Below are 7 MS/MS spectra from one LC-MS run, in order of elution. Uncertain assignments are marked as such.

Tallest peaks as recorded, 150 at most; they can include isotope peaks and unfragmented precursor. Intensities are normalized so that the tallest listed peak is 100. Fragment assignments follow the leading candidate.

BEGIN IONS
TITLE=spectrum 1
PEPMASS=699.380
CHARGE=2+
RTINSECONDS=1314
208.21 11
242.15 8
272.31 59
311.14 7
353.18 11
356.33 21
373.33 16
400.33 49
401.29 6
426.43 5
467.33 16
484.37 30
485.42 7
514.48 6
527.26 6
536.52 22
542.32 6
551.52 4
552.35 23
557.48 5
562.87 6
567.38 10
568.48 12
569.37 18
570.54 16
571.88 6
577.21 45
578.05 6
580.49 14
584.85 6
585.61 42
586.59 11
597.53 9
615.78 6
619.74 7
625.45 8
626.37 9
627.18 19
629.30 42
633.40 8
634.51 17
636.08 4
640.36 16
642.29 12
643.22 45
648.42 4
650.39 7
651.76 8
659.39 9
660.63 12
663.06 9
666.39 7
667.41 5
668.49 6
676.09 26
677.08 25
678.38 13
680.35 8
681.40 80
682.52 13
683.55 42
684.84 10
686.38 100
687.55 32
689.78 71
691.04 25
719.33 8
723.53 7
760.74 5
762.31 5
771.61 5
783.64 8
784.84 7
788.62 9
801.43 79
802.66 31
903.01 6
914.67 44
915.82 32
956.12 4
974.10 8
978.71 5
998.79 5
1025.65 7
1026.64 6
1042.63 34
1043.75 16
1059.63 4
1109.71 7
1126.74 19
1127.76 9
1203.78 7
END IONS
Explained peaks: 272.31: y_2; 400.33: y_3; 686.38: y_5; 801.43: y_6; 914.67: y_7; 1042.63: y_8; 643.22: y_10^2; 356.33: b_3; 484.37: b_4; 597.53: b_5; 998.79: b_8; 1126.74: b_9; 567.38: y_4-H2O; 568.48: y_4-NH3; 668.49: y_5-H2O; 1025.65: y_8-NH3; 467.33: b_4-NH3; 580.49: b_5-NH3; 1109.71: b_9-NH3; 485.42: b_4 iso1; 687.55: y_5 iso1; 915.82: y_7 iso1; 1043.75: y_8 iso1; 1127.76: b_9 iso1
Peptide call: INQQLDTK[Carbamidomethyl]QPR
Assignment confidence: likely, 70%

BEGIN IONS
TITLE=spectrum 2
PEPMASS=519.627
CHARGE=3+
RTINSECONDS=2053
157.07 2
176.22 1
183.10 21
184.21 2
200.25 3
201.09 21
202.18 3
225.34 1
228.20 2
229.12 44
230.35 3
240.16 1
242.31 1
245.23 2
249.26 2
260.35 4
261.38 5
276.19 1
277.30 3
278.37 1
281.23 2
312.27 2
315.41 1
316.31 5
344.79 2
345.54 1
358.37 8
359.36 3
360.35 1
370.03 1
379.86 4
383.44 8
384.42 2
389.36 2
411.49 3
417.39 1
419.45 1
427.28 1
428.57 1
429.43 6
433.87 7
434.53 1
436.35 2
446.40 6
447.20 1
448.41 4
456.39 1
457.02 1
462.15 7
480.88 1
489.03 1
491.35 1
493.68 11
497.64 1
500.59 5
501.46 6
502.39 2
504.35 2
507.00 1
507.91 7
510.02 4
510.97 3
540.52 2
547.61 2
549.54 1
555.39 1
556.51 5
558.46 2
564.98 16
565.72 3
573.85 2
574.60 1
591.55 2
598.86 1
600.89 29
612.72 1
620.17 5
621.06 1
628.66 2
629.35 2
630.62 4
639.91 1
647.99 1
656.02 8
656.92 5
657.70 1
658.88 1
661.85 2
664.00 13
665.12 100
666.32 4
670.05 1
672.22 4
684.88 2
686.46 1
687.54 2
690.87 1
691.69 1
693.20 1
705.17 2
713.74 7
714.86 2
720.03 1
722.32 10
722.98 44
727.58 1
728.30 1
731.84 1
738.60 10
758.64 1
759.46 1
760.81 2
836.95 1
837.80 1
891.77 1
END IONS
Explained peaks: 389.36: y_3; 446.40: y_4; 687.54: y_6; 379.86: y_7^2; 500.59: y_9^2; 564.98: y_10^2; 665.12: y_12^2; 722.32: y_13^2; 229.12: b_2; 358.37: b_3; 656.02: y_12-H2O^2; 201.09: a_2; 447.20: y_4 iso1
Peptide call: LDEAEQLALKGGK[Carbamidomethyl]K
Assignment confidence: unlikely, 30%
Alternative assignments: LDEAEQIALKGGK[Carbamidomethyl]K (unlikely, 30%); LDEAEQLALK[Carbamidomethyl]GGKK (unlikely, 5%)

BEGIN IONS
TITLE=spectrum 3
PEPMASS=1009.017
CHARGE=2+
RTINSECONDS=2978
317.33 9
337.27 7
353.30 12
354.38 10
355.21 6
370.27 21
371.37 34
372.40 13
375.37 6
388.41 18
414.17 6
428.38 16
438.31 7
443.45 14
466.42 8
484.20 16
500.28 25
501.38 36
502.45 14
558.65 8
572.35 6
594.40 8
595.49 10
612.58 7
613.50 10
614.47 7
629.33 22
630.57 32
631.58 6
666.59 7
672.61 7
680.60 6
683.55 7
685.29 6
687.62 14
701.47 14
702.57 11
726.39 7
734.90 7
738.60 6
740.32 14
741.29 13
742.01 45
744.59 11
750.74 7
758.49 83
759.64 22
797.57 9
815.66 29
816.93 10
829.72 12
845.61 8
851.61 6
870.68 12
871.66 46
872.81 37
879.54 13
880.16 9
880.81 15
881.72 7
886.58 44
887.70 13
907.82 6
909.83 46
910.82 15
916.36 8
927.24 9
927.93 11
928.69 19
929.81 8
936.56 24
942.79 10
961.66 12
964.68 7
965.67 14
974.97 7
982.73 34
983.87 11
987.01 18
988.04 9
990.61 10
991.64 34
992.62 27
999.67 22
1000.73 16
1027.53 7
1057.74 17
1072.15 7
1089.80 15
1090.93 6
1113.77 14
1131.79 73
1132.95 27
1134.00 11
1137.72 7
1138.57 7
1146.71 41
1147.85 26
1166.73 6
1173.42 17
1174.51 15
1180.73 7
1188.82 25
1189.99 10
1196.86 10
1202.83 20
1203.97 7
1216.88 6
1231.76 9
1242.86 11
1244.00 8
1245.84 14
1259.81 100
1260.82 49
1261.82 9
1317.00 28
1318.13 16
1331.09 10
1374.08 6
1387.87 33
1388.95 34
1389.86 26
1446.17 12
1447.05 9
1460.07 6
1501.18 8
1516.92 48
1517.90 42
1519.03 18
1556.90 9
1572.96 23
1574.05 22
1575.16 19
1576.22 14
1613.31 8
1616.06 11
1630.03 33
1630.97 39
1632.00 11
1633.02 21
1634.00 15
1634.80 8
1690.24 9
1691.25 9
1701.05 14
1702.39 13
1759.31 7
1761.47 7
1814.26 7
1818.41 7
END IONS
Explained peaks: none made
Peptide call: no reliable match

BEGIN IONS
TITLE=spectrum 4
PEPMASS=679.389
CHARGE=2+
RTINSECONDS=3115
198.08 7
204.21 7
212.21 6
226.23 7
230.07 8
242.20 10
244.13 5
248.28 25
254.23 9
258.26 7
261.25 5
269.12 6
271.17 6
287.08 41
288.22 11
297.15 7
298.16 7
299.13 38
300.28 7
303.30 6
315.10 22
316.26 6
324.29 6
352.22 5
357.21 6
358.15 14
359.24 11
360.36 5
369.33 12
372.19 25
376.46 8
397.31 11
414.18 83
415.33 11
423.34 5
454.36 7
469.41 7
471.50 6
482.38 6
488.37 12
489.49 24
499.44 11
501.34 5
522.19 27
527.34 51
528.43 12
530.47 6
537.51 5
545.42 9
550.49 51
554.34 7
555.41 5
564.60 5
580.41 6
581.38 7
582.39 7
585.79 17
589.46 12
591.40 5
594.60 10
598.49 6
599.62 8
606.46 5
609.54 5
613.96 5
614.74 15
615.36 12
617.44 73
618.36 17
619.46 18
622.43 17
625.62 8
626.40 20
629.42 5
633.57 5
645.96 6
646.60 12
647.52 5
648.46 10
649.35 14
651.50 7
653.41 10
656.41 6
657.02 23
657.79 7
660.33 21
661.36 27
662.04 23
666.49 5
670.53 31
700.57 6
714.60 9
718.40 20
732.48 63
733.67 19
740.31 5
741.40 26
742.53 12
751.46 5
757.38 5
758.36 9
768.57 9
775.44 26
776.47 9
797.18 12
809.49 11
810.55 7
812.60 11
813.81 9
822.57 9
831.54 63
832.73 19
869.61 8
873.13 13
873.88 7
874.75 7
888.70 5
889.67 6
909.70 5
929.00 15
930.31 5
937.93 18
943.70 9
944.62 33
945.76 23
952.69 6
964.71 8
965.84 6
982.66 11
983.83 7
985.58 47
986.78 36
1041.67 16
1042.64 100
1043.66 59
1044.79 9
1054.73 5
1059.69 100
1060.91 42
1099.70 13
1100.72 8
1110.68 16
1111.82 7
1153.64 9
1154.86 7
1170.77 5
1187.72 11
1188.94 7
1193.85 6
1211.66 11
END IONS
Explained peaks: 248.28: y_2; 617.44: y_5; 732.48: y_6; 831.54: y_7; 944.62: y_8; 1059.69: y_9; 1187.72: y_10; 594.60: y_10^2; 299.13: b_2; 414.18: b_3; 527.34: b_4; 626.40: b_5; 741.40: b_6; 869.61: b_7; 982.66: b_8; 1110.68: b_9; 1211.66: b_10; 1041.67: y_9-H2O; 1042.64: y_9-NH3; 1170.77: y_10-NH3; 397.31: b_3-NH3; 271.17: a_2; 670.53: prec-H2O^2; 415.33: b_3 iso1; 528.43: b_4 iso1; 618.36: y_5 iso1; 733.67: y_6 iso1; 742.53: b_6 iso1; 832.73: y_7 iso1; 945.76: y_8 iso1; 983.83: b_8 iso1; 1043.66: y_9-NH3 iso1; 1111.82: b_9 iso1
Peptide call: [Carbamidomethyl]-LQDLVDKLQTK
Assignment confidence: probable, 85%
Modifications: carbamidomethylation on the N-terminus
Monoisotopic mass: 1356.7613 Da
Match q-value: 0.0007
Order not shown by the fragments: none

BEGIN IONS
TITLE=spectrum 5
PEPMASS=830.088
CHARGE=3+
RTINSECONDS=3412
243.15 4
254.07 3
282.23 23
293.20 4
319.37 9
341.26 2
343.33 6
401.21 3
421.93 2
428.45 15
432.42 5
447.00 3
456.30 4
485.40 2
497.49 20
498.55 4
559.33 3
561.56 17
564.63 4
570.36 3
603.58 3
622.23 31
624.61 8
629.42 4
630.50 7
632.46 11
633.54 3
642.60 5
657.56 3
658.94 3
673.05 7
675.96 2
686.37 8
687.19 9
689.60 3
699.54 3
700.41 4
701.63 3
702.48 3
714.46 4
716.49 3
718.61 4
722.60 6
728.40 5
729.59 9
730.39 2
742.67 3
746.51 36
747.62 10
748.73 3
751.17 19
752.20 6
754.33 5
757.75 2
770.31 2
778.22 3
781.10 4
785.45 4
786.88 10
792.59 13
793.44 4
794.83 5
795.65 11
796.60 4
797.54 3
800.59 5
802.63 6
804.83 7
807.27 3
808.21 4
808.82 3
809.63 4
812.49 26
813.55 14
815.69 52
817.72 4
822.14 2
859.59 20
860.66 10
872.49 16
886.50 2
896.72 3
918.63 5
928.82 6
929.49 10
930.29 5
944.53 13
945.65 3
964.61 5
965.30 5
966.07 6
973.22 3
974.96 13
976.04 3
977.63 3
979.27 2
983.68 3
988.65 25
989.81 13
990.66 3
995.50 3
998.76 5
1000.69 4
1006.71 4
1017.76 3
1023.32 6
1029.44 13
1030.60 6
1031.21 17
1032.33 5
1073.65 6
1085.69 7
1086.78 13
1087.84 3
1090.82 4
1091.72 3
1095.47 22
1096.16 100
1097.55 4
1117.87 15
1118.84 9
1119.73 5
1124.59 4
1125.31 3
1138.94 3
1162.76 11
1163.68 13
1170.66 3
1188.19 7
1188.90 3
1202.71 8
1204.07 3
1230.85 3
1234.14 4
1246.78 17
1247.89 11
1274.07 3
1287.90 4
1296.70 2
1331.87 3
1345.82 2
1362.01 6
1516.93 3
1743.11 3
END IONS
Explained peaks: 319.37: y_3; 432.42: y_4; 561.56: y_5; 632.46: y_6; 746.51: y_7; 859.59: y_8; 988.65: y_9; 1246.78: y_11; 1031.21: y_18^2; 1095.47: y_19^2; 1188.19: y_20^2; 792.59: y_20^3; 428.45: b_3; 642.60: b_5; 998.76: b_8; 622.23: b_10^2; 751.17: b_12^2; 815.69: b_13^2; 1743.11: b_14; 964.61: b_16^2; 1029.44: b_17^2; 1085.69: b_18^2; 729.59: y_7-NH3; 1086.78: y_19-H2O^2; 282.23: b_2-NH3; 1162.76: b_20-H2O^2; 633.54: y_6 iso1; 730.39: y_7-NH3 iso1; 747.62: y_7 iso1; 860.66: y_8 iso1; 989.81: y_9 iso1; 1247.89: y_11 iso1
Peptide call: IK[Carbamidomethyl]ELTERAEDEEEINAELTAK
Assignment confidence: possible, 45%
Alternative assignments: [Carbamidomethyl]-IKELTERAEDEEEINAELTAK (possible, 40%)

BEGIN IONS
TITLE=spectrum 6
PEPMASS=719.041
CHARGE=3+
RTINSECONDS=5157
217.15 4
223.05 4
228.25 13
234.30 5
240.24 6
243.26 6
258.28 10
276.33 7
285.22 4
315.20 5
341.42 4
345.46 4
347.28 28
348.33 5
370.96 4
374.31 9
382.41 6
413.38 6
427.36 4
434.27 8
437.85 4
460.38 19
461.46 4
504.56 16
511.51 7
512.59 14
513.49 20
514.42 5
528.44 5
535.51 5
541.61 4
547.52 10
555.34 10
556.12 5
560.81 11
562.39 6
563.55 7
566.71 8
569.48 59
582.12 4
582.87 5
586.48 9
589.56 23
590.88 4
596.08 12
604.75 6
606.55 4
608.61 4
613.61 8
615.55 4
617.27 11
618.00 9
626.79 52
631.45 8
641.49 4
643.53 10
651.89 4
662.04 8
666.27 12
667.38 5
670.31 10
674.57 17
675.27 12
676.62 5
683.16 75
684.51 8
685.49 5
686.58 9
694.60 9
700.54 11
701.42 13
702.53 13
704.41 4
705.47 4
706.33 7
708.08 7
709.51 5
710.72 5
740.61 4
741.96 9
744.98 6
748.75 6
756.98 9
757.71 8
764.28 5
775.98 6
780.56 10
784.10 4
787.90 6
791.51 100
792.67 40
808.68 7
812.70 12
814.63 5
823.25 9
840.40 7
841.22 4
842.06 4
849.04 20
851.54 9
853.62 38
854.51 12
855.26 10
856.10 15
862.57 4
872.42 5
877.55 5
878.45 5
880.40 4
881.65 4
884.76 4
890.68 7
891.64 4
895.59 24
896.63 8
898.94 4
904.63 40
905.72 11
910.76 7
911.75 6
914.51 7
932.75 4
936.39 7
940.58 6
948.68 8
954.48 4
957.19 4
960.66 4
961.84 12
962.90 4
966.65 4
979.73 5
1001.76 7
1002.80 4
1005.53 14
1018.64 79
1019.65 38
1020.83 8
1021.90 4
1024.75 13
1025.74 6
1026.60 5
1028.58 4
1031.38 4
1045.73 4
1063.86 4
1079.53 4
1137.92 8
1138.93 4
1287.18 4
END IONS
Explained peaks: 276.33: y_2; 347.28: y_3; 460.38: y_4; 589.56: y_5; 791.51: y_7; 904.63: y_8; 1018.64: y_9; 566.71: y_10^2; 756.98: y_14^2; 285.22: b_2; 413.38: b_3; 528.44: b_4; 853.62: b_7; 1024.75: b_9; 569.48: b_10^2; 626.79: b_11^2; 683.16: b_12^2; 258.28: y_2-H2O; 461.46: y_4 iso1; 792.67: y_7 iso1; 854.51: b_7 iso1; 905.72: y_8 iso1; 1019.65: y_9 iso1; 1025.74: b_9 iso1
Peptide call: [Carbamidomethyl]-LNKDDPIGNINLAMEIAEK
Assignment confidence: unlikely, 30%
Alternative assignments: LNK[Carbamidomethyl]DDPIGNINLAMEIAEK (unlikely, 30%); LNKD[Carbamidomethyl]DPIGNINLAMEIAEK (unlikely, 5%)

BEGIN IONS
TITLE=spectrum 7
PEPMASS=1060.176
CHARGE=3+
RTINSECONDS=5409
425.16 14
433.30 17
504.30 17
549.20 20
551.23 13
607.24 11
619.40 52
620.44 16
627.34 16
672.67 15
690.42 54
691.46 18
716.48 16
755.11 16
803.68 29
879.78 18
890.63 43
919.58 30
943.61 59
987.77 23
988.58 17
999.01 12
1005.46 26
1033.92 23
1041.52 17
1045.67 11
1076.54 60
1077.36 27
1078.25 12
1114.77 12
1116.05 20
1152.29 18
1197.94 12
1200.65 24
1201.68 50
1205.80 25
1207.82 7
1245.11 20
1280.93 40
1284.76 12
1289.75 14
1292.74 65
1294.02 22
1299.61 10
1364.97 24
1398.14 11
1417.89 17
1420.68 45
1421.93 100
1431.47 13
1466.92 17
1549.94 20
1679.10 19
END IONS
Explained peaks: 433.30: y_3; 504.30: y_4; 619.40: y_5; 803.68: y_7; 890.63: y_8; 1005.46: y_9; 1076.54: y_10; 1205.80: y_11; 1292.74: y_12; 1420.68: y_13; 1116.05: y_20^2; 1289.75: b_11; 1417.89: b_12; 879.78: b_15^2; 943.61: b_16^2; 1421.93: y_25-H2O^2; 919.58: a_8; 690.42: y_6 or b_6; 620.44: y_5 iso1; 1077.36: y_10 iso1
Peptide call: M[Oxidation]VALMQEKNDLQLQVQSEADSLADAEER as its M+1 isotope
Assignment confidence: likely, 75%

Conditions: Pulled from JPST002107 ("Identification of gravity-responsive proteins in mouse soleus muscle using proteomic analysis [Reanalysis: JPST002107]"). Sample species: Mus musculus. Digestion was done with trypsin. The mass spectrometer used was LTQ Orbitrap Elite, with CID as the fragmentation method. Fragments were measured at unit resolution, so match them within 0.5 m/z.